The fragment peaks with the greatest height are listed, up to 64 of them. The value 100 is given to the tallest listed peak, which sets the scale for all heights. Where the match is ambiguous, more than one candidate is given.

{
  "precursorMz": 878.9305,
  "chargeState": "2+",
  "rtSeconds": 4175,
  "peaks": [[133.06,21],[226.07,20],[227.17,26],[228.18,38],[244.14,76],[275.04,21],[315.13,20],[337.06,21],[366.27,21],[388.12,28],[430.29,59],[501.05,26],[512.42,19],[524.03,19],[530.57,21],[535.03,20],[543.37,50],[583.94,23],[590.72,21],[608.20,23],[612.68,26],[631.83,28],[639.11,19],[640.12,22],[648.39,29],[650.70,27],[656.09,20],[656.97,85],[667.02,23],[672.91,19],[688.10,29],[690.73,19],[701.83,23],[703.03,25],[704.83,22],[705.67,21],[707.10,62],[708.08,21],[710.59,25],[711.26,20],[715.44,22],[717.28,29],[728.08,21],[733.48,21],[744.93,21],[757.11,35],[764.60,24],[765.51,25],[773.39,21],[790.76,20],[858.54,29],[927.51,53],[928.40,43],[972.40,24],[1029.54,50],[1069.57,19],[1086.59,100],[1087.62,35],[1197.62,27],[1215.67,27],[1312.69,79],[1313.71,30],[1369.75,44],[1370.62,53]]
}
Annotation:
244.14  y2
430.29  y4
543.37  y5
858.54  y8
1029.54  y10
1086.59  y11
1215.67  y12
1312.69  y13
656.97  y13(2+)
1369.75  y14
765.51  y15(2+)
228.18  b2
388.12  b3
227.17  y2-17
1069.57  y11-17
711.26  b7-17
972.40  a10 or y9
1197.62  y12-18 or b12-17
1087.62  y11+i
1313.71  y13+i
Suggested sequence: INC[Carbamidomethyl]GPEGGNTTLLGEPK, 0.99
Modified residues: carbamidomethylation on C3
Backbone bonds with an ion: 10 of 16
Observed mass: 1755.846 Da
Residues whose order the peaks leave open: I1-N2, G8-N9, T10-L12, G14-E15, P16-K17

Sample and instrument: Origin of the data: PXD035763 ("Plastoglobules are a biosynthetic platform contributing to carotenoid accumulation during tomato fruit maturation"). The sample is from Solanum lycopersicum. Sample conditions: strain: Micro-Tom; material: fruit plastoglobules. The digest was prepared with trypsin. Instrument = Orbitrap Exploris 480. Fragment m/z values are accurate only to about 0.5.